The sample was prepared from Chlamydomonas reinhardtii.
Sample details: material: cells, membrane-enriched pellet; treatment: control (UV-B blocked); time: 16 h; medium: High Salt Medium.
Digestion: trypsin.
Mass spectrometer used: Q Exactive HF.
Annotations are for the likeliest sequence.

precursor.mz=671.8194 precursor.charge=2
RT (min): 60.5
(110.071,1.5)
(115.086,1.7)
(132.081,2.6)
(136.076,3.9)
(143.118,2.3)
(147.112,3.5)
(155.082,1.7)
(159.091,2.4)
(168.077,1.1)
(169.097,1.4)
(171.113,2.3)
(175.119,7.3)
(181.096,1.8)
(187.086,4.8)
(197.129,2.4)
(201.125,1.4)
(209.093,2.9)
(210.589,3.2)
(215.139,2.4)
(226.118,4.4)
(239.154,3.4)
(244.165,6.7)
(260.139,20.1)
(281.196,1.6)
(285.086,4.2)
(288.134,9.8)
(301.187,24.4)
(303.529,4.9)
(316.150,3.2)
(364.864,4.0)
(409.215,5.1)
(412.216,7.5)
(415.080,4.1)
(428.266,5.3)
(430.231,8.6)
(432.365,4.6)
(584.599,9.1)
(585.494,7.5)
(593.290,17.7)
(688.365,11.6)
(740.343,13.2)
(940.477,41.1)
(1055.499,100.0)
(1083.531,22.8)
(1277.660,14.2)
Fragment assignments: 147.11 is y1; 244.17 is y2; 301.19 is y3; 430.23 is y4; 593.29 is y5; 940.48 is y8; 1055.50 is y9; 288.13 is b2; 412.22 is y4-H2O; 260.14 is a2; 155.08 is GP internal; 201.13 is SL internal; 316.15 is DSL internal; 136.08 is imm(Y); 159.09 is imm(W)
Top candidate: TWDSLFYEGPK
Confidence: very high, 99%
Other contenders: -
Elemental formula: C64H87N13O19; Error: +0.1 ppm; Explained intensity: 62%; Precursor neutral mass: 1341.624 Da